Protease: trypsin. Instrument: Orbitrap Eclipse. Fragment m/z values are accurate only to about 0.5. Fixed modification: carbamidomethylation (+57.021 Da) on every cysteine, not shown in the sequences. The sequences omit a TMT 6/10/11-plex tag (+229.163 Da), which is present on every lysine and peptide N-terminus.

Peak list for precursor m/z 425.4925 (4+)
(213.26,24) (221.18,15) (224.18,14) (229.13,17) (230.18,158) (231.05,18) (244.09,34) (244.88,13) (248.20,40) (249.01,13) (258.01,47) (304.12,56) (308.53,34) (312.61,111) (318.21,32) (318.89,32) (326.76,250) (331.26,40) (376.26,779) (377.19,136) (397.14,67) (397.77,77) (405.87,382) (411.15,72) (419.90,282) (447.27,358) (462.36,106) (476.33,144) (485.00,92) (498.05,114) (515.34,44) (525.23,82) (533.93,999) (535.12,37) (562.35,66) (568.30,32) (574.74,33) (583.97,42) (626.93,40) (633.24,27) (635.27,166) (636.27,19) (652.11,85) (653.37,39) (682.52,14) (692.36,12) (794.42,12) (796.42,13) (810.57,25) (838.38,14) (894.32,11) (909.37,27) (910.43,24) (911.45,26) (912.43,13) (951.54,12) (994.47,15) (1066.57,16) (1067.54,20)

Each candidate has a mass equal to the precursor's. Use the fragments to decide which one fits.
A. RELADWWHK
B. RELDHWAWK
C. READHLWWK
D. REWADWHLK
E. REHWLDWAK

E - REHWLDWAK. Matched b and y ions stand at 3 for A, 7 for B, 9 for C, 4 for D and 16 for E.

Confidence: 0.99
Peak annotations: 376.26: y(1); 447.27: y(2); 633.24: y(3); 515.34: b(2); 652.11: b(3); 326.76: b(3) 2+; 838.38: b(4); 419.90: b(4) 2+; 951.54: b(5); 476.33: b(5) 2+; 1066.57: b(6); 533.93: b(6) 2+; 626.93: b(7) 2+; 583.97: y(7)-H2O 2+; 635.27: b(3)-NH3; 653.37: b(8)-H2O 2+; 525.23: b(6)-NH3 2+ or b(6)-H2O 2+; 377.19: y(1) isotope; 636.27: b(3)-NH3 isotope